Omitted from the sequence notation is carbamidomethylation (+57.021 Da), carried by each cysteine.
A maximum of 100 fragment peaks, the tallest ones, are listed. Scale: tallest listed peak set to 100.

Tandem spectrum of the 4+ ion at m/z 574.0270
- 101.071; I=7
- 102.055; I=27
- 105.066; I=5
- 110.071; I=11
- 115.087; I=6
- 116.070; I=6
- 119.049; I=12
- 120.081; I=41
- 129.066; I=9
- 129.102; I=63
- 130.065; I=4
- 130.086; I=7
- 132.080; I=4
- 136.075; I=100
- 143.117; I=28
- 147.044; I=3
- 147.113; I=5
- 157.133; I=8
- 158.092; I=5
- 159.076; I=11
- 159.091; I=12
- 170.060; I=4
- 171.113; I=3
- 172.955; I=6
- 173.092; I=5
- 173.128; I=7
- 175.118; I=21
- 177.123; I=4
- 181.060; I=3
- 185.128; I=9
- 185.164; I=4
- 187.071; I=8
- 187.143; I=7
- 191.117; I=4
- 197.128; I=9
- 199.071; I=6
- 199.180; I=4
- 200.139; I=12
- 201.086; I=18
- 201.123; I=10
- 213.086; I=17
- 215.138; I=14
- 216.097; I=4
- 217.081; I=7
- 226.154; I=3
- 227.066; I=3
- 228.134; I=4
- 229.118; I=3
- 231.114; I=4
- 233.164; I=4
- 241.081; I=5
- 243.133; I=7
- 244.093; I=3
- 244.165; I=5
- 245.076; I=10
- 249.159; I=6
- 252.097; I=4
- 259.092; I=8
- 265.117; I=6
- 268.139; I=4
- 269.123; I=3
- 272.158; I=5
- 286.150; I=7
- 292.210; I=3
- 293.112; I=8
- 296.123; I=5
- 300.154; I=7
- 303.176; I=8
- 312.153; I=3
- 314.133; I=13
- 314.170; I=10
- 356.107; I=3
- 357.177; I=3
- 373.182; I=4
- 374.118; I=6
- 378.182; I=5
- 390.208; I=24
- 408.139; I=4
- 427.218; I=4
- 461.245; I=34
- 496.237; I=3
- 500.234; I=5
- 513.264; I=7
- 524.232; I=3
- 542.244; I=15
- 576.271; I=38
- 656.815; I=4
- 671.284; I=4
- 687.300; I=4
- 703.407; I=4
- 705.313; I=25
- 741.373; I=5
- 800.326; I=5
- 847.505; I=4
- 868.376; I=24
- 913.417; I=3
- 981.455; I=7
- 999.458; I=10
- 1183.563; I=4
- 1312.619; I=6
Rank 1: AKPDTLDEEIAEIYEDASQR, 0.99
Modifications: none
Monoisotopic mass: 2292.0758 Da
Bonds covered: 12 of 19
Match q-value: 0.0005
Source protein: BMA-ILE-1 (bma-ile-1, A0A0I9N661)
Species: Brugia malayi
Order not fixed by the main ion series: A1-K2, P3-T5, L6-D7, I10-E12
Annotated peaks: y1 (175.118) | y2 (303.176) | y3 (390.208) | y4 (461.245) | y5 (576.271) | y6 (705.313) | y7 (868.376) | y8 (981.455) | b2 (200.139) | b5 (513.264) | b7 (741.373) | b9 (999.458) | b9(2+) (500.234) | b12 (1312.619) | b12(2+) (656.815) | y1-NH3 (158.092) | y2-NH3 (286.150) | y3-NH3 (373.182) | y6-H2O (687.300) | b5-NH3 (496.237) | int PDT-H2O (296.123) | int PDT (314.133) | int EIA (314.170) | int DEE-H2O (356.107) | int DEE (374.118) | int YED (408.139) | int PDTL (427.218) | int PDTLD (542.244) | int PDTLDE (671.284) | Imm-Q (101.071) | Imm-E (102.055) | Imm-Y (136.075)

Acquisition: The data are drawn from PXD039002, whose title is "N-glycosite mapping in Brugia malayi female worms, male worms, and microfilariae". The specimen is from Brugia malayi. The peptides result from digestion with trypsin. Instrument = Q Exactive; fragmentation = HCD.